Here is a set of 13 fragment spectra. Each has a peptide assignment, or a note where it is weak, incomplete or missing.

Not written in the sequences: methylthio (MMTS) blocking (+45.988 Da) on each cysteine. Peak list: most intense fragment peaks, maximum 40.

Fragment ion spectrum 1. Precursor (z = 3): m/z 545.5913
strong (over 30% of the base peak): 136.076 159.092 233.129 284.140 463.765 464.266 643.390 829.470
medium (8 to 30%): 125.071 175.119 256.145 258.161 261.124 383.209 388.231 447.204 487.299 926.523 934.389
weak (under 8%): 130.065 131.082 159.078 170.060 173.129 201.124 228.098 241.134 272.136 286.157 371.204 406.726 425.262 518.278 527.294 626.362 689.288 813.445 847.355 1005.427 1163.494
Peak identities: 175.12 -> y(1)+, 425.26 -> y(3)+, 689.29 -> y(5)+, 847.36 -> y(7)+, 934.39 -> y(8)+, 1005.43 -> y(9)+, 1163.49 -> y(11)+, 201.12 -> b(2)+, 173.13 -> a(2)+
Best candidate: LSSALSAASSACDHIR
P(correct): 90%
Other possibilities: n/a
Molecular formula: C65H111N21O24S2
Neutral mass: 1633.752 Da

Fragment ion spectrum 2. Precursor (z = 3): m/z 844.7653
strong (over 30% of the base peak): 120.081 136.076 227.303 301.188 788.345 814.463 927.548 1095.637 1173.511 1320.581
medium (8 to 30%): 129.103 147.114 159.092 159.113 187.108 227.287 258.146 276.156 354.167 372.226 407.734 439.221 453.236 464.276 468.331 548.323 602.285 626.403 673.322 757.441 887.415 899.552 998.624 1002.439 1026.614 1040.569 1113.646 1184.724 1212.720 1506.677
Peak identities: 147.11 -> y(1)+, 276.16 -> y(2)+, 439.22 -> y(3)+, 602.29 -> y(4)+, 673.32 -> y(5)+, 788.35 -> y(6)+, 887.42 -> y(7)+, 1002.44 -> y(8)+, 1173.51 -> y(10)+, 1320.58 -> y(11)+, 1506.68 -> y(13)+, 468.33 -> b(4)+, 626.40 -> b(6)+, 757.44 -> b(7)+, 814.46 -> b(8)+, 407.73 -> b(8)++, 927.55 -> b(9)+, 464.28 -> b(9)++, 1026.61 -> b(10)+, 1113.65 -> b(11)+, 1212.72 -> b(12)+, 129.10 -> y(1)-H2O+, 258.15 -> y(2)-H2O+, 120.08 -> b(2)-NH3++, 1095.64 -> b(11)-H2O+, 548.32 -> b(11)-H2O++, 899.55 -> a(9)+, 998.62 -> a(10)+, 1184.72 -> a(12)+, 159.11 -> int VS-CO, 187.11 -> int VS, 136.08 -> imm(Y)
Best candidate: RVVITGMGLVSVFGNDVDAYYEK
P(correct): 99%
Other possibilities: n/a
Molecular formula: C114H178N28O35S
Neutral mass: 2531.274 Da

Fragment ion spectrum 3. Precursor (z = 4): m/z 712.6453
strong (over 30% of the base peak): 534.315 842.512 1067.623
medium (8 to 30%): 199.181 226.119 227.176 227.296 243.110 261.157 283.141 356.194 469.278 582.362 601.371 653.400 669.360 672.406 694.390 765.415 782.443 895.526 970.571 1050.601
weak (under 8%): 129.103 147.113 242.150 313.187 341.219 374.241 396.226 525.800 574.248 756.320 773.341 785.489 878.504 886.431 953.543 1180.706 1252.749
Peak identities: 147.11 -> y(1)+, 261.16 -> y(2)+, 374.24 -> y(3)+, 601.37 -> y(5)+, 672.41 -> y(6)+, 785.49 -> y(7)+, 842.51 -> y(8)+, 970.57 -> y(9)+, 1067.62 -> y(10)+, 534.32 -> y(10)++, 1180.71 -> y(11)+, 227.18 -> b(2)+, 341.22 -> b(3)+, 469.28 -> b(4)+, 582.36 -> b(5)+, 653.40 -> b(6)+, 782.44 -> b(7)+, 895.53 -> b(8)+, 129.10 -> y(1)-H2O+, 953.54 -> y(9)-NH3+, 1050.60 -> y(10)-NH3+, 525.80 -> y(10)-NH3++, 765.42 -> b(7)-NH3+, 878.50 -> b(8)-NH3+, 199.18 -> a(2)+, 226.12 -> int PQ, 242.15 -> int QL, 243.11 -> int NQ, 283.14 -> int PQG, 313.19 -> int QLA, 356.19 -> int LNQ, 396.23 -> int LPQG
Best candidate: LLNQLAEIGNSSDLQALPQGLANLLNK
P(correct): 99%
Other possibilities: n/a
Molecular formula: C124H211N35O41
Neutral mass: 2846.552 Da

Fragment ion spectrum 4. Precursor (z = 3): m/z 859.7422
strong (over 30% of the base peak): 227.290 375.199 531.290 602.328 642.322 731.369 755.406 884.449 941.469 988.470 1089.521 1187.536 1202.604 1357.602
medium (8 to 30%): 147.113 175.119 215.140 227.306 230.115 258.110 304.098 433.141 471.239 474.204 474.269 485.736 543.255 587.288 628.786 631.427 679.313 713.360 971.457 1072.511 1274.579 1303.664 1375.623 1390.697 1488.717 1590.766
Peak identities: 175.12 -> y(1)+, 375.20 -> y(3)+, 474.27 -> y(4)+, 531.29 -> y(5)+, 602.33 -> y(6)+, 731.37 -> y(7)+, 988.47 -> y(9)+, 1089.52 -> y(10)+, 1202.60 -> y(11)+, 1303.66 -> y(12)+, 543.26 -> b(5)+, 642.32 -> b(6)+, 755.41 -> b(7)+, 884.45 -> b(8)+, 941.47 -> b(9)+, 471.24 -> b(9)++, 1072.51 -> b(10)+, 1187.54 -> b(11)+, 1274.58 -> b(12)+, 1375.62 -> b(13)+, 713.36 -> y(7)-H2O+, 485.74 -> y(9)-H2O++, 628.79 -> b(12)-H2O++, 1357.60 -> b(13)-H2O+, 679.31 -> b(13)-H2O++, 215.14 -> int TL, 230.12 -> int TQ, 258.11 -> int QE, 304.10 -> int GMD, 433.14 -> int EGMD
Best candidate: RAAEDVLEGMDSTLTQEEAGVAER
P(correct): 99%
Other possibilities: n/a
Molecular formula: C104H173N31O43S
Neutral mass: 2576.205 Da

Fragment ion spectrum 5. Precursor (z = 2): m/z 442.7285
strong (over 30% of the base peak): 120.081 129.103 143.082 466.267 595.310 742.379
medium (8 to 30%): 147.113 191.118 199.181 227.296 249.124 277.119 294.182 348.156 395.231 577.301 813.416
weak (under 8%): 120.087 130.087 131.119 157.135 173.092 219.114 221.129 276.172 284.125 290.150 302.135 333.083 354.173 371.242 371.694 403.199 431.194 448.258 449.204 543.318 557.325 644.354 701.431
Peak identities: 147.11 -> y(1)+, 294.18 -> y(2)+, 395.23 -> y(3)+, 466.27 -> y(4)+, 595.31 -> y(5)+, 742.38 -> y(6)+, 371.69 -> y(6)++, 813.42 -> y(7)+, 143.08 -> b(2)+, 290.15 -> b(3)+, 129.10 -> y(1)-H2O+, 130.09 -> y(1)-NH3+, 276.17 -> y(2)-H2O+, 448.26 -> y(4)-H2O+, 577.30 -> y(5)-H2O+, 173.09 -> int AT, 191.12 -> int AF-CO, 219.11 -> int AF, 221.13 -> int TF-CO, 249.12 -> int TF, 277.12 -> int FE, 284.13 -> int EAT-H2O, 302.14 -> int EAT, 348.16 -> int AFE, 449.20 -> int FEAT, 120.08 -> imm(F)
Best candidate: AAFEATFK
P(correct): 99%
Other possibilities: n/a
Molecular formula: C42H61N9O12
Neutral mass: 883.442 Da

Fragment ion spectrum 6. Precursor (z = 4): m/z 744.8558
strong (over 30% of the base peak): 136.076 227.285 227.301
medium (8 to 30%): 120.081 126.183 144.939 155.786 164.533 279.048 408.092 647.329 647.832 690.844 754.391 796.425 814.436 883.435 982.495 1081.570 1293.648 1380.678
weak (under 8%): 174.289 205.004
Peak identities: 754.39 -> y(6)+, 883.44 -> y(7)+, 982.50 -> y(8)+, 1081.57 -> y(9)+, 1293.65 -> y(11)+, 647.33 -> y(11)++, 1380.68 -> y(12)+, 690.84 -> y(12)++, 814.44 -> b(8)+, 796.43 -> b(8)-H2O+, 279.05 -> int CE, 408.09 -> int CEE, 136.08 -> imm(Y), 647.83 -> y(11)++ iso1
Best candidate: QATLETLGYLCEEVSPDVVEQEHVNK
P(correct): 90%
Other possibilities: n/a
Molecular formula: C127H202N32O46S2
Neutral mass: 2975.394 Da

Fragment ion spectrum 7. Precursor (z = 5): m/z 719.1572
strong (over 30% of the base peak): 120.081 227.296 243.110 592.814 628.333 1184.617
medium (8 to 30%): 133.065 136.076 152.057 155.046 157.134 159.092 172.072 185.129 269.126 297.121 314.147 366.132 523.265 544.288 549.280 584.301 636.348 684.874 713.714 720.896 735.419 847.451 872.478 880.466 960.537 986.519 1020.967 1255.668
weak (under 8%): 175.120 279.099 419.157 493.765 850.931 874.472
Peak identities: 175.12 -> y(1)+, 523.27 -> y(4)+, 636.35 -> y(5)+, 735.42 -> y(6)+, 872.48 -> y(7)+, 986.52 -> y(8)+, 493.77 -> y(8)++, 544.29 -> y(9)++, 1184.62 -> y(10)+, 592.81 -> y(10)++, 1255.67 -> y(11)+, 628.33 -> y(11)++, 684.87 -> y(12)++, 172.07 -> b(2)+, 243.11 -> b(3)+, 314.15 -> b(4)+, 584.30 -> y(10)-NH3++, 155.05 -> b(2)-NH3+, 297.12 -> b(4)-NH3+, 157.13 -> int AI-CO, 185.13 -> int AI, 549.28 -> int PTNHV, 120.08 -> imm(F)
Best candidate: GNAAFSSGDFTTAINHFTEAIALAPTNHVLFSNR
P(correct): 90%
Other possibilities: n/a
Molecular formula: C160H239N45O50
Neutral mass: 3590.750 Da

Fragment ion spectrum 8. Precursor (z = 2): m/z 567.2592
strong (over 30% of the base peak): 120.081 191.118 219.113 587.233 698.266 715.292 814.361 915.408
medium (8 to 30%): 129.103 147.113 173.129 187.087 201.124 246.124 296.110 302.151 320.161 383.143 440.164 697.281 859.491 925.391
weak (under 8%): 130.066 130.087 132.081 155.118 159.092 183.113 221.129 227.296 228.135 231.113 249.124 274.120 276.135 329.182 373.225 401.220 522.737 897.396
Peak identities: 147.11 -> y(1)+, 296.11 -> y(2)+, 383.14 -> y(3)+, 440.16 -> y(4)+, 587.23 -> y(5)+, 715.29 -> y(6)+, 814.36 -> y(7)+, 915.41 -> y(8)+, 219.11 -> b(2)+, 320.16 -> b(3)+, 129.10 -> y(1)-H2O+, 130.09 -> y(1)-NH3+, 697.28 -> y(6)-H2O+, 698.27 -> y(6)-NH3+, 897.40 -> y(8)-H2O+, 522.74 -> y(9)-H2O++, 302.15 -> b(3)-H2O+, 401.22 -> b(4)-H2O+, 191.12 -> a(2)+, 173.13 -> int TV-CO, 183.11 -> int TV-H2O, 201.12 -> int TV, 221.13 -> int FT-CO, 228.14 -> int VQ, 231.11 -> int FT-H2O, 249.12 -> int FT, 276.14 -> int QF, 329.18 -> int TVQ, 120.08 -> imm(F)
Best candidate: AFTVQFGSCK
P(correct): 99%
Other possibilities: n/a
Molecular formula: C50H76N12O14S2
Neutral mass: 1132.504 Da

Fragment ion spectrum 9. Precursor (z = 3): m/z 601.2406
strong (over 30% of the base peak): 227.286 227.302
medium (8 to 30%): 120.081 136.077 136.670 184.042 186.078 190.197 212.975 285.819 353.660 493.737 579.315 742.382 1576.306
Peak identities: 579.32 -> y(5)+, 742.38 -> y(6)+, 120.08 -> imm(F), 136.08 -> imm(Y)
Best candidate: ACGNSCADFVYGFLDK
P(correct): 60%
Other possibilities: n/a
Neutral mass: 1800.700 Da

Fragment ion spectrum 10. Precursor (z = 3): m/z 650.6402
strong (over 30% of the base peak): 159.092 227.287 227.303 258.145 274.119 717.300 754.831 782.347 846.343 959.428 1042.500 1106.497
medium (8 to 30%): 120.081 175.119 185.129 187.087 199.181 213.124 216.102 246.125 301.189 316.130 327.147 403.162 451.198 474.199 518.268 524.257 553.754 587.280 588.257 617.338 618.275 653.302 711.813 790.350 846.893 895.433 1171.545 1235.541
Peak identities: 175.12 -> y(1)+, 451.20 -> y(3)+, 588.26 -> y(4)+, 717.30 -> y(5)+, 846.34 -> y(6)+, 959.43 -> y(7)+, 1106.50 -> y(8)+, 553.75 -> y(8)++, 1235.54 -> y(9)+, 618.28 -> y(9)++, 754.83 -> y(11)++, 790.35 -> y(12)++, 846.89 -> y(13)++, 258.15 -> b(3)+, 524.26 -> y(4)-CH4SO+, 653.30 -> y(5)-CH4SO+, 782.35 -> y(6)-CH4SO+, 895.43 -> y(7)-CH4SO+, 1042.50 -> y(8)-CH4SO+, 1171.55 -> y(9)-CH4SO+, 185.13 -> int LA, 246.13 -> int SW-CO, 274.12 -> int SW, 316.13 -> int WE, 403.16 -> int SWE, 474.20 -> int ASWE, 120.08 -> imm(F), 159.09 -> imm(W)
Best candidate: SGLLASWEFLEEHM(+15.99)ER
P(correct): 99%
Other possibilities: n/a
Molecular formula: C86H128N22O28S
Neutral mass: 1948.899 Da

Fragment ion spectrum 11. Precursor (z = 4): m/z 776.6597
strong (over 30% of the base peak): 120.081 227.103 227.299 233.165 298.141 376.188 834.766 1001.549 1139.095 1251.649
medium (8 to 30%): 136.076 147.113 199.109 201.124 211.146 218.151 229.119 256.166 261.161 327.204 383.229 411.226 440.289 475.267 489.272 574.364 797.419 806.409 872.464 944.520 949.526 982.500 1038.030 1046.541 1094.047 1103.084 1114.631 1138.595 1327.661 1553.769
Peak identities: 147.11 -> y(1)+, 218.15 -> y(2)+, 949.53 -> y(9)+, 475.27 -> y(9)++, 797.42 -> y(14)++, 982.50 -> y(17)++, 1046.54 -> y(18)++, 1103.08 -> y(19)++, 1138.60 -> y(20)++, 1251.65 -> y(22)++, 834.77 -> y(22)+++, 872.46 -> y(23)+++, 261.16 -> b(2)+, 376.19 -> b(3)+, 489.27 -> b(4)+, 201.12 -> y(2)-NH3+, 1038.03 -> y(18)-NH3++, 233.17 -> a(2)+, 199.11 -> int PE-CO, 211.15 -> int LP, 227.10 -> int PE, 229.12 -> int DL, 298.14 -> int PEA, 327.20 -> int VQV, 411.23 -> int LPEA, 120.08 -> imm(F), 1139.10 -> y(20)++ iso1
Best candidate: LFDLLPEAIQEQLMLERDPHGNVQVAK
P(correct): 90%
Other possibilities: n/a
Molecular formula: C138H223N37O42S
Neutral mass: 3102.610 Da

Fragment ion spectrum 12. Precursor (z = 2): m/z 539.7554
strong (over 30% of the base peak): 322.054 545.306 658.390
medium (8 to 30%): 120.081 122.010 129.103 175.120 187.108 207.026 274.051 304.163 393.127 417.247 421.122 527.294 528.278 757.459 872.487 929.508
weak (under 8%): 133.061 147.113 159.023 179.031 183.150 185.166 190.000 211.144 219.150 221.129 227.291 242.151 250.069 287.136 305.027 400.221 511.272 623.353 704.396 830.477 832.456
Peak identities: 175.12 -> y(1)+, 304.16 -> y(2)+, 417.25 -> y(3)+, 545.31 -> y(4)+, 658.39 -> y(5)+, 757.46 -> y(6)+, 872.49 -> y(7)+, 929.51 -> y(8)+, 207.03 -> b(2)+, 322.05 -> b(3)+, 421.12 -> b(4)+, 287.14 -> y(2)-NH3+, 400.22 -> y(3)-NH3+, 527.29 -> y(4)-H2O+, 528.28 -> y(4)-NH3+, 122.01 -> a(1)+, 179.03 -> a(2)+, 393.13 -> a(4)+, 242.15 -> int IQ
Best candidate: CGDVIQLER
P(correct): 99%
Other possibilities: n/a
Molecular formula: C43H75N13O15S2
Neutral mass: 1077.496 Da

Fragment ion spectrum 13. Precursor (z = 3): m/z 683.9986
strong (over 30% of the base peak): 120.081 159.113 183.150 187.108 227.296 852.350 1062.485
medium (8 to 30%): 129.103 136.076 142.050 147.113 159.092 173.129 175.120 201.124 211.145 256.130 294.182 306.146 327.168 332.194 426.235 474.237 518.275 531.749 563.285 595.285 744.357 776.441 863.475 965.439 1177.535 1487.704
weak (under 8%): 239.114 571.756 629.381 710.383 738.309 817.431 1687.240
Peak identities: 147.11 -> y(1)+, 332.19 -> y(3)+, 518.28 -> y(4)+, 738.31 -> y(6)+, 852.35 -> y(7)+, 965.44 -> y(8)+, 1062.49 -> y(9)+, 531.75 -> y(9)++, 1487.70 -> y(13)+, 744.36 -> y(13)++, 187.11 -> b(2)+, 563.29 -> b(6)+, 129.10 -> y(1)-H2O+, 256.13 -> b(3)-H2O+, 327.17 -> b(4)-H2O+, 474.24 -> b(5)-H2O+, 159.11 -> a(2)+, 183.15 -> int PI-CO, 211.15 -> int PI, 306.15 -> int SAF, 426.24 -> int PITN, 120.08 -> imm(F), 159.09 -> imm(W)
Best candidate: SVSAFAPITNPINCAWGQK
P(correct): 99%
Other possibilities: n/a
Molecular formula: C91H140N24O26S2
Neutral mass: 2048.974 Da

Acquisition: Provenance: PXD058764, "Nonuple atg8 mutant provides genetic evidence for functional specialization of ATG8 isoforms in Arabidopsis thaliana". This sample is of Arabidopsis thaliana origin. Experimental condition: strain: Col-0; material: seedlings, 7-day-old; extract: streptavidin pull-down of biotinylated proteins, on-bead trypsin digest. Cleavage enzyme: trypsin. MS/MS on Orbitrap Exploris 480, fragmentation by HCD.